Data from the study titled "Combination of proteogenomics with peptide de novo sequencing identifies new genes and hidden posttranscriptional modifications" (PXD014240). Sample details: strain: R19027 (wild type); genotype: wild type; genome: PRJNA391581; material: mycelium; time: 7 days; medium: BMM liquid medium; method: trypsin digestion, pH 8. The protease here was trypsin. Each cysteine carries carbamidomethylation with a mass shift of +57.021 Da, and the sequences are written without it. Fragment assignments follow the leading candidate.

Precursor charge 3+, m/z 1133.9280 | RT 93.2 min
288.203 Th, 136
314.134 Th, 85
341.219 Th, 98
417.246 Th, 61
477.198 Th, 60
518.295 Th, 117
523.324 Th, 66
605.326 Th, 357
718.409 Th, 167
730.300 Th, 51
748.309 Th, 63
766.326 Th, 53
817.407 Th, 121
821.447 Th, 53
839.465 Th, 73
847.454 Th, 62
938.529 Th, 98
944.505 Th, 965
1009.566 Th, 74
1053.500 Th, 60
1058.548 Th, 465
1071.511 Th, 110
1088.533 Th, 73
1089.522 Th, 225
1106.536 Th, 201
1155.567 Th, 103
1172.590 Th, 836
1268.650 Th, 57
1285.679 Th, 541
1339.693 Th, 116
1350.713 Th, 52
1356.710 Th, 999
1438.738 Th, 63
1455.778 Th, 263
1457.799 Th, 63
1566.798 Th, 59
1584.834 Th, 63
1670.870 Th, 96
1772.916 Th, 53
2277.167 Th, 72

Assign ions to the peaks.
{"288.203": "y(2)", "314.134": "internal-PTD", "341.219": "b(3)", "417.246": "y(3)", "477.198": "internal-PTDY", "518.295": "y(4)", "523.324": "internal-PLLAQ", "605.326": "y(5)", "718.409": "y(6)", "817.407": "b(7)", "847.454": "y(7)", "944.505": "y(8)", "1058.548": "y(9)", "1088.533": "b(10)-H2O", "1106.536": "b(10)", "1155.567": "y(10)-NH3", "1172.590": "y(10)", "1268.650": "y(11)-NH3", "1285.679": "y(11)", "1339.693": "y(12)-NH3", "1356.710": "y(12)", "1455.778": "y(13)", "1566.798": "y(14)-NH3", "1670.870": "y(15)"}

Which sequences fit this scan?
LNLPTDYSTTPLLAQTSQVALNNPELSTEIR
Conf.: 0.99

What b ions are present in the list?
b3, b7 and b10.

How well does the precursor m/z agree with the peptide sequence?
Referenced to the computed m/z of 1133.9263, the error is +1.5 ppm.

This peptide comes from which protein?
3-methyl-2-oxobutanoate dehydrogenase (2-methylpropanoyl-transferring) (SMACR_06335, A0A8S9A0D9), residues 56 to 86.